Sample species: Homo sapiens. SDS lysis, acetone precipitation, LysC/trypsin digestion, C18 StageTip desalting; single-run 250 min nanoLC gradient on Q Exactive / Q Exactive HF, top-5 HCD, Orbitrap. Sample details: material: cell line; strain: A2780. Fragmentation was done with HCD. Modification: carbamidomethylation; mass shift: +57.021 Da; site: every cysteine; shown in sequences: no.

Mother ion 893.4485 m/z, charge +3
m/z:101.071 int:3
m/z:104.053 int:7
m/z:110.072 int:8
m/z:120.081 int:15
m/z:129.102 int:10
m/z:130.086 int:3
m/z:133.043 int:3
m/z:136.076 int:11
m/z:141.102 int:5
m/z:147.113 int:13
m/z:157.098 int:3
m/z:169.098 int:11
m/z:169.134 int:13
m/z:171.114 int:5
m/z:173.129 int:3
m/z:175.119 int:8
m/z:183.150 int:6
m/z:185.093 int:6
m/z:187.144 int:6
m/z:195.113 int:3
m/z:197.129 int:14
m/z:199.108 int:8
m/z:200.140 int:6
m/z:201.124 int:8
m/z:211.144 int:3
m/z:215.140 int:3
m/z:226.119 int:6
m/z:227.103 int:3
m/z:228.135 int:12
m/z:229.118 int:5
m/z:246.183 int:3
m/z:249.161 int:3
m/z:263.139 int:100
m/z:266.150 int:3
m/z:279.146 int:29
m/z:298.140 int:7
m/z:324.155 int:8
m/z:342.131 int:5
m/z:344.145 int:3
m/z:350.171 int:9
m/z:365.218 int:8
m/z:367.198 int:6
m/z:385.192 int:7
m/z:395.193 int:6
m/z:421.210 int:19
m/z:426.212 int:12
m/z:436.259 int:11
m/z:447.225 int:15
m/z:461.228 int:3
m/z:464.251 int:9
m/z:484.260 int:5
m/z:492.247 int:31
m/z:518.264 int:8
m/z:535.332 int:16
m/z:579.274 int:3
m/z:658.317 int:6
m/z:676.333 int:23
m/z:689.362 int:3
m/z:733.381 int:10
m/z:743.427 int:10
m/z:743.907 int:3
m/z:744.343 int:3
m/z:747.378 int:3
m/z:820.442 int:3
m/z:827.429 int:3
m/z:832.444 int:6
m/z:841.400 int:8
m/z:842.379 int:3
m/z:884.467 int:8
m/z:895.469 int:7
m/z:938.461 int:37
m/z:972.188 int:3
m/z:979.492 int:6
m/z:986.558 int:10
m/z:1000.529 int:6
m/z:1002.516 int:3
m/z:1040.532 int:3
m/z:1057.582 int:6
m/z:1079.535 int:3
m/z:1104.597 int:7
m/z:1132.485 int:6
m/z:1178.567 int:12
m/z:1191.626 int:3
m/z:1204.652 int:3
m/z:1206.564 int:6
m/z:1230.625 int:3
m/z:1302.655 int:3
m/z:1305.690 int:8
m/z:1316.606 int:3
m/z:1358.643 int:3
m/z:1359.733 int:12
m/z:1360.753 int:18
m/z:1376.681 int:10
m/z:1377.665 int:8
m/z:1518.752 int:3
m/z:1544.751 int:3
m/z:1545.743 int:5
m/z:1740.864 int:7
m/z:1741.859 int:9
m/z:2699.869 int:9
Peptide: VPPLQPMGPTCPTPAPVPPPEAPSPF
Confidence in the match: firm, 99%
Mods: only the fixed ones | Formula: C124H188N28O34S2 | Calculated mass: 2677.3284 Da | Mass error: -1.8 ppm | Explained intensity: 47% | Bonds covered: 13 of 25 | From protein: Proline-, glutamic acid- and leucine-rich protein 1 (PELP1, Q8IZL8) | Location: 635-660 | Order not shown by the fragments: V1-P2, P3-Q5, P6-G8, P9-C11, P12-T13, P14-A15, P16-V17, P20-E21, P25-F26
Identified fragments: y2 (263.139); y3 (350.171); y4 (447.225); y5 (518.264); y7 (744.343); y8 (841.400); y9 (938.461); y13 (1302.655); b2 (197.129); b5 (535.332); b8 (820.442); b11 (1178.567); b13 (1376.681); b15 (1544.751); b17 (1740.864); b10-H2O (1000.529); b13-H2O (1358.643); a2 (169.134); internal PAP (266.150); internal PEA (298.140); internal PPE (324.155); internal PAPV (365.218); internal PTPA (367.198); internal PPEA (395.193); internal PPPE (421.210); internal PTPAP (464.251); internal PPPEA (492.247); internal PPEAPS (579.274); Imm-Q (101.071); Imm-M (104.053); Imm-F (120.081); Imm-C(cam) (133.043); b17 M+1 (1741.859)